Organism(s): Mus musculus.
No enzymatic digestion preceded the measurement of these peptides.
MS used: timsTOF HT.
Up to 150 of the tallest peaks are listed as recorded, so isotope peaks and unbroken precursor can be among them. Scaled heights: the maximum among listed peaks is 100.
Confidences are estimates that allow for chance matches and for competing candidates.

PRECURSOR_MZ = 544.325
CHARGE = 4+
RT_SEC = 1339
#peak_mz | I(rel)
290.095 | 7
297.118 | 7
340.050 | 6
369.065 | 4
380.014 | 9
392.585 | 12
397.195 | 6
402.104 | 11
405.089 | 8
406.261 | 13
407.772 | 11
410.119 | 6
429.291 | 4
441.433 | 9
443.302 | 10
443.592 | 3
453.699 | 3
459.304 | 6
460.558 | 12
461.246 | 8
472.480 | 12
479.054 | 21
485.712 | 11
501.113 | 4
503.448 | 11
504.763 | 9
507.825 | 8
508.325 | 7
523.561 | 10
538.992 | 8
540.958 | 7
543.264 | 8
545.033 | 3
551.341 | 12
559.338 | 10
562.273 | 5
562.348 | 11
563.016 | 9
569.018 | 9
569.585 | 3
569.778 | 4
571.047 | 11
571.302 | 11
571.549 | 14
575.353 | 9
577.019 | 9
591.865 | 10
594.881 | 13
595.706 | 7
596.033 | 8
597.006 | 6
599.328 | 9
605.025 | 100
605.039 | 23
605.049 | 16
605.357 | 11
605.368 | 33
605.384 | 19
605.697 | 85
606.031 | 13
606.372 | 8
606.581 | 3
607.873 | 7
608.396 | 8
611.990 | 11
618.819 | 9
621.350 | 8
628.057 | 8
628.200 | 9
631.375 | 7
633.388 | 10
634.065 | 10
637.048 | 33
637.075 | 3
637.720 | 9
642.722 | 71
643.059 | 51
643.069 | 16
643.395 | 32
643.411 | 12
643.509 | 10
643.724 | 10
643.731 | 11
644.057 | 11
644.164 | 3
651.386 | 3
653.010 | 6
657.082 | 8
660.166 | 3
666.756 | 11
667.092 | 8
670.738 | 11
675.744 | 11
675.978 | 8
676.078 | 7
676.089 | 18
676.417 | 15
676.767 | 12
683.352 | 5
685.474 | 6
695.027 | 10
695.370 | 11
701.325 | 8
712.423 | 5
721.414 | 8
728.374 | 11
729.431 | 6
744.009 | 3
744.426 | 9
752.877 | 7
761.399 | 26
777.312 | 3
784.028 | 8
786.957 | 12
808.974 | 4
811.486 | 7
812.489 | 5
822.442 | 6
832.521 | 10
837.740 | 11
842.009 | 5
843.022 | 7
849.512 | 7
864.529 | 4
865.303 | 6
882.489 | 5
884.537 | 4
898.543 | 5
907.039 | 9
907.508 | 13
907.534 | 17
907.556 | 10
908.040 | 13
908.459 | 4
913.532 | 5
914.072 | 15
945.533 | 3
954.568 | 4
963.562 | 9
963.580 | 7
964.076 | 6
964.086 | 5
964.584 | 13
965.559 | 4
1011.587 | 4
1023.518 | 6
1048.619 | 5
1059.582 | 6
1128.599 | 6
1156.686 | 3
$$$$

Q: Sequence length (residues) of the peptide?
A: Length: 19 residues.

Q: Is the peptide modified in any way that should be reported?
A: None.

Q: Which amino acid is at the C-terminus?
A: Methionine [M].

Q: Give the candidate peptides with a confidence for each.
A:
#1 AKKTKKSLESINSRLQLVM (confidence 99%)

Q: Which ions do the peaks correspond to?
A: 429.291 [b4] | 443.302 [b8^2+] | 507.825 [b9^2+] | 508.325 [b9^2+ isotope] | 551.341 [b10^2+] | 562.348 [b15^3+] | 605.025 [b16^3+] | 605.357 [b16^3+ isotope] | 607.873 [b11^2+] | 642.722 [b17^3+] | 643.059 [b17^3+ isotope] | 643.395 [b17^3+ 2nd isotope] | 643.724 [b17^3+ 3rd isotope] | 675.744 [b18^3+] | 676.078 [b18^3+ isotope] | 676.417 [b18^3+ 2nd isotope] | 685.474 [b6] | 843.022 [b15^2+] | 898.543 [b16-NH3^2+] | 907.039 [b16^2+] | 907.534 [b16^2+ isotope] | 908.040 [b16^2+ 2nd isotope] | 954.568 [b17-H2O^2+] | 963.580 [b17^2+] | 964.076 [b17^2+ isotope] | 964.086 [b17^2+ isotope] | 964.584 [b17^2+ 2nd isotope]

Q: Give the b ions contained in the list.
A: b4, b6, b8, b9, b10, b11, b15, b16, b17 and b18.

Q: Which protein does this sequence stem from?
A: Large ribosomal subunit protein eL30 (Rpl30, P62889), residues 4 to 22.

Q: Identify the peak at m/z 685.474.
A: Ion b6 is the peak at m/z 685.474: the first 6 residues (AKKTKK), charge 1+.